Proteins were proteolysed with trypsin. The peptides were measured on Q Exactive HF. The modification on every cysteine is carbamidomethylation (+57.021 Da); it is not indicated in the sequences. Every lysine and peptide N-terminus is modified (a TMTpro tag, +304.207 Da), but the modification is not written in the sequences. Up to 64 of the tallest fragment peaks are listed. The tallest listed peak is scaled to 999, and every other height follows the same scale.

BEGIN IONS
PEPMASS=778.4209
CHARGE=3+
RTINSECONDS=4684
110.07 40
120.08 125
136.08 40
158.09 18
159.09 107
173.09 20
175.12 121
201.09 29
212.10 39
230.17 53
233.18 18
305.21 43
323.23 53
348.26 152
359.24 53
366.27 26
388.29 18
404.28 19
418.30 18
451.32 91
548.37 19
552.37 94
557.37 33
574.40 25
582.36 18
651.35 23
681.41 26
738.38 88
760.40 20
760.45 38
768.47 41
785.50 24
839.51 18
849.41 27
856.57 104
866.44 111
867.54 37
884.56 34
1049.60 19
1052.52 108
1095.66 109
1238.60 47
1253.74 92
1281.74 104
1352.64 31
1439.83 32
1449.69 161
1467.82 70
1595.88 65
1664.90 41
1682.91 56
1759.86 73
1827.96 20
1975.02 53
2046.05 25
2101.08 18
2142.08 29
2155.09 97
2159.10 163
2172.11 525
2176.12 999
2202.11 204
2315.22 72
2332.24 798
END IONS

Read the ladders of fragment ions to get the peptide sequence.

The precursor is at m/z 778.4209, its charge is 3+, and its neutral mass is 2332.241 Da.

Reading from the C-terminal end, the y series starts at water plus a proton (19.018):
y1 175.12: +156.10 = R
y3 359.24: +184.12 = a gap that may be A + L/I (this step gives no order)
y5 651.35: +292.11 = a gap that may be E + Y (this step gives no order)
y6 738.38: +87.03 = S
y7 866.44: +128.06 = Q
y8 1052.52: +186.08 = W
y9 1238.60: +186.08 = W
y10 1352.64: +114.04 = N
y11 1449.69: +97.05 = P
y ion 1759.86: +310.17 = residues left unassigned
Delta (MH+ - last y): 573.39 = a gap that may be L/I + R, after taking off the terminal +304.21 (this step gives no order)

b ladder, starting at 1.007 for a proton, read from the N-terminus:
b1 418.30: +417.29 = L/I with the terminal +304.21
b2 574.40: +156.10 = R
b4 785.50: +211.10 = a gap that may be N + P (this step gives no order)
b5 884.56: +99.06 = V
b7 1095.66: +211.10 = a gap that may be N + P (this step gives no order)
b8 1281.74: +186.08 = W
b9 1467.82: +186.08 = W
b10 1595.88: +128.06 = Q
b11 1682.91: +87.03 = S
b13 1975.02: +292.11 = a gap that may be E + Y (this step gives no order)
b14 2046.05: +71.03 = A
From the final b ion to the whole peptide (MH+ minus water): 269.19 = a gap that may be L/I + R (this step gives no order)

Joining the ladders at b 2046.05 and y 175.12: 113.09 = L/I

These steps get as far as LR[gap 211.10]VPNWWQS[gap 292.11]ALR, leaving the gaps open. Leu and Ile weigh the same, so both are written L.

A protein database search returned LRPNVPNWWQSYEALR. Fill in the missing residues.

- PN: calculated 211.096, observed 211.10
- YE: calculated 292.106, observed 292.11
The peptide's calculated mass is 2332.240 Da.

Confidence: 0.99
Peak identities: 136.08: Y immonium; 158.09: y1-NH3; 159.09: W immonium; 175.12: y1; 305.21: intact tag; 359.24: y3; 418.30: b1; 557.37: b2-NH3; 574.40: b2; 651.35: y5; 738.38: y6; 768.47: b4-NH3; 785.50: b4; 849.41: y7-NH3; 856.57: a5; 866.44: y7; 867.54: b5-NH3; 884.56: b5; 1052.52: y8; 1095.66: b7; 1238.60: y9; 1253.74: a8; 1281.74: b8; 1352.64: y10; 1439.83: a9; 1449.69: y11; 1467.82: b9; 1595.88: b10; 1664.90: b11-H2O; 1682.91: b11; 1759.86: y14; 1827.96: b12-H2O; 1975.02: b13; 2046.05: b14